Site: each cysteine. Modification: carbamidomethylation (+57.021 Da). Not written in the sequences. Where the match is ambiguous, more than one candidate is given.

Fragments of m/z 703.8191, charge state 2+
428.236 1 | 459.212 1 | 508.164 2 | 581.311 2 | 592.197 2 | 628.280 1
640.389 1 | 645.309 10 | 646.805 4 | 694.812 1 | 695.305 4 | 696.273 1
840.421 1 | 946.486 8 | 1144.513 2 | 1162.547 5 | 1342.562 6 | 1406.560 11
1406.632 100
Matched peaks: 946.49 = y7, 1162.55 = y9 +TD, 428.24 = y3-NH3, 640.39 = y5-NH3, 694.81 = precursor-H2O^2, 695.31 = precursor-NH3^2, 1406.63 = precursor
Peptide call: DETDCEVINRR [tentative]

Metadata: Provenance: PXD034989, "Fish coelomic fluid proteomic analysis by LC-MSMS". Enzyme used for proteolysis: trypsin. The instrument was timsTOF Pro.